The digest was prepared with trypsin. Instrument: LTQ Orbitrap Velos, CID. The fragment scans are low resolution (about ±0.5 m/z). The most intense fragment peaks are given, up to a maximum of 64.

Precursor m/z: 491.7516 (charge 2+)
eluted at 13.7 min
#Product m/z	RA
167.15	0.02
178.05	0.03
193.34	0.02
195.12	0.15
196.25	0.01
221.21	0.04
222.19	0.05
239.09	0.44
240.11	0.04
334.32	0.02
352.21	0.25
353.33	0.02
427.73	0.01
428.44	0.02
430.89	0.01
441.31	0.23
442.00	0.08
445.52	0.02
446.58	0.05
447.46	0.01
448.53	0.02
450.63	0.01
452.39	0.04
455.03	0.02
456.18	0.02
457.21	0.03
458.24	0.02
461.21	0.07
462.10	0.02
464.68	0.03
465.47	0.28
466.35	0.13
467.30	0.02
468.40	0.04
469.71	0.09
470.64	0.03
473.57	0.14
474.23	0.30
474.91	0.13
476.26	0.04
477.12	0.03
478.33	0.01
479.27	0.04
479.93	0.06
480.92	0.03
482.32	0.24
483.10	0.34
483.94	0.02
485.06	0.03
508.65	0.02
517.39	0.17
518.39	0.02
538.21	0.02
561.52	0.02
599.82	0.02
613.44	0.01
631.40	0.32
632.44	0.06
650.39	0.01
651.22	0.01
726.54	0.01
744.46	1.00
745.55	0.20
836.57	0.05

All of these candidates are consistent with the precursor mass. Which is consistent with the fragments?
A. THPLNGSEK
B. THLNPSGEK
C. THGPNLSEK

THLNPSGEK, candidate B. Matched ions (b and y): 4 for A, 9 for B and 5 for C.

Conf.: firm, 99%
Annotation: 744.46 y7 | 239.09 b2 | 483.10 p-H2O 2+ | 631.40 y6 | 352.21 b3 | 441.31 y8 2+ | 745.55 y7 isotope | 517.39 y5 | 466.35 b4 | 222.19 b2-NH3 | 836.57 b8 | 221.21 b2-H2O | 518.39 y5 isotope | 334.32 b3-H2O | 467.30 b4 isotope | 353.33 b3 isotope